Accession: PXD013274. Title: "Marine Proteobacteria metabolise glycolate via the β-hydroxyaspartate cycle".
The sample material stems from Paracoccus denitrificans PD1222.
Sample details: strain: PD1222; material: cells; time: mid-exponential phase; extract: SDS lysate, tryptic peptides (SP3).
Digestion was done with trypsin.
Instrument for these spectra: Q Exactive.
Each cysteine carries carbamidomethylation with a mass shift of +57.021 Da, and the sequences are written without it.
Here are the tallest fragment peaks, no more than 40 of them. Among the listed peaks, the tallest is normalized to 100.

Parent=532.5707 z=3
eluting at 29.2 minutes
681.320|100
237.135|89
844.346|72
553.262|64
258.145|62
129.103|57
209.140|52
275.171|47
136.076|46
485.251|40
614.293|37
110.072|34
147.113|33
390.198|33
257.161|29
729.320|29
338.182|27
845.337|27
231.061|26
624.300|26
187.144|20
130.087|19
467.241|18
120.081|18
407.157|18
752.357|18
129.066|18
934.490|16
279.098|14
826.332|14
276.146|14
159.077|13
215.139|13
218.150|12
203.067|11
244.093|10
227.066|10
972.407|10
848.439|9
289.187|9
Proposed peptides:
- HVTFEDDAGAYDQK - secure
Calculated monoisotopic mass: 1594.6900 Da
Precursor error: +0.2 ppm
Intensity explained: 88%
Protein match: Argininosuccinate synthase (argG, A1AZB7)
Protein positions: 371-384
Taxon: Paracoccus denitrificans
Precursor neutral mass: 1594.690 Da
Residues whose order the peaks leave open: H1-V2
Annotated peaks: 681.320 (y6); 237.135 (b2); 844.346 (b7); 553.262 (y4); 258.145 (y2-NH3); 129.103 (y1-H2O); 209.140 (a2); 275.171 (y2); 136.076 (imm. Y); 485.251 (b4); 614.293 (b5); 110.072 (imm. H); 147.113 (y1); 390.198 (y3); 257.161 (y2-H2O); 729.320 (b6); 338.182 (b3); 231.061 (int(DD)); 624.300 (y5); 130.087 (y1-NH3); 467.241 (b4-H2O); 120.081 (imm. F); 407.157 (int(YDQ)); 752.357 (y7); 129.066 (int(AG)); 279.098 (int(YD)); 826.332 (b7-H2O); 203.067 (int(DD-CO)); 244.093 (int(DQ)); 972.407 (b9)